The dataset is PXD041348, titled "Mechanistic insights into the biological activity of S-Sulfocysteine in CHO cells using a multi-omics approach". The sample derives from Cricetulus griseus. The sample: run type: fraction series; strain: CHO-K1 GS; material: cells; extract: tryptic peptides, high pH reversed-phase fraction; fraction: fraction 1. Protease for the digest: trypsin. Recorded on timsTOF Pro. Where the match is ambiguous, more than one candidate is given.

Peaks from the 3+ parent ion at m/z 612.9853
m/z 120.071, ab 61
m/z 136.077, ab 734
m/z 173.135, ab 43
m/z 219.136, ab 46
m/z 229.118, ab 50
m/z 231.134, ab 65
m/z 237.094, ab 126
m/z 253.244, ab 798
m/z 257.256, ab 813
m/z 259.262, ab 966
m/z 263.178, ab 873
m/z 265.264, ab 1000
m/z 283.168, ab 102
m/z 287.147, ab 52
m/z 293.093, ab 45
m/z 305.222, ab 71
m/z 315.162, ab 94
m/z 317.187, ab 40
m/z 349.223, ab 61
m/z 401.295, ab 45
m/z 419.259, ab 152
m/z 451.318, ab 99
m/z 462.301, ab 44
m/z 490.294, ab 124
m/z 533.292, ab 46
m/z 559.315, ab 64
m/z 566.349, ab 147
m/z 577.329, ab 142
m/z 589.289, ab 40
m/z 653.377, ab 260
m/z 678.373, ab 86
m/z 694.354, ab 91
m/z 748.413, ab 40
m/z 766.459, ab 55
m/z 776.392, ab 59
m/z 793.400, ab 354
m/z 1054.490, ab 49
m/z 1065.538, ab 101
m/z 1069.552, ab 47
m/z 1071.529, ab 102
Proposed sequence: [TMTpro]-NASTDYDLSDK[TMTpro]
Conf.: secure, 99%
Mods: a TMTpro tag on the N-terminus and a TMTpro tag on K11
Formula: C66[13C]14H127N15[15N]4O29
Precursor mass error: -3.1 ppm
Matched intensity: 28%
Backbone bonds with an ion: 9 of 10
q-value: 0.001
Observed mass: 1835.934 Da
Specificity: one end was not made by the enzyme
Identified fragments: {"y1": 451.318, "y2": 566.349, "y3": 653.377, "y4": 766.459, "b1": 419.259, "b2": 490.294, "b3": 577.329, "b4": 678.373, "b5": 793.400, "b3-H2O": 559.315, "a2": 462.301, "immonium Y": 136.077}